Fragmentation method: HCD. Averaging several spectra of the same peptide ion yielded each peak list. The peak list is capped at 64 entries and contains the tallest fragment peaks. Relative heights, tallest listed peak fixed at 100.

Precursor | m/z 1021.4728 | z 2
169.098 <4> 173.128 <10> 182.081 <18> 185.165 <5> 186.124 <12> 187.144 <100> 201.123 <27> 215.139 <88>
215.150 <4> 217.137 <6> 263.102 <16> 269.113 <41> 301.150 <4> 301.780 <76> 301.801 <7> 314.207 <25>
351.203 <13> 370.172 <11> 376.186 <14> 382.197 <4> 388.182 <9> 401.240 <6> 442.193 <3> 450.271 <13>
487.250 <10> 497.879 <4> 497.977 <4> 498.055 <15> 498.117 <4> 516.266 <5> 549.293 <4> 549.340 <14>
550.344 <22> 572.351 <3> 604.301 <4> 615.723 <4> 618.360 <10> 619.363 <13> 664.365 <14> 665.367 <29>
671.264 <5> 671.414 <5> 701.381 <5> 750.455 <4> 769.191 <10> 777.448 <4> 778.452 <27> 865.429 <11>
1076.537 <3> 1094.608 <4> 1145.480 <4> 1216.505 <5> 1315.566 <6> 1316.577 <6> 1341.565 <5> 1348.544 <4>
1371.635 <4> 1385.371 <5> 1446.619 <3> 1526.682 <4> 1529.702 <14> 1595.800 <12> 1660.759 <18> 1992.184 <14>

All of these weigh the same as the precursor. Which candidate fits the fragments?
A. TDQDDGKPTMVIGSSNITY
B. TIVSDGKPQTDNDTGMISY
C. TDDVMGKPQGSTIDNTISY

Answer: B
Compare the matched b and y ions: 1 for A, 13 for B and 4 for C.

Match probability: 99%
Assignments: 182.08 (y1), 187.14 (a2), 215.14 (b2), 269.11 (y2), 301.15 (int DGK), 314.21 (b3), 382.20 (y3), 388.18 (int SDGK), 401.24 (b4), 442.19 (int PQTD), 516.27 (b5), 671.26 (int PQTDND), 701.38 (b7), 1341.57 (y12), 1371.64 (b13), 1526.68 (y14), 1529.70 (b15), 1660.76 (b16)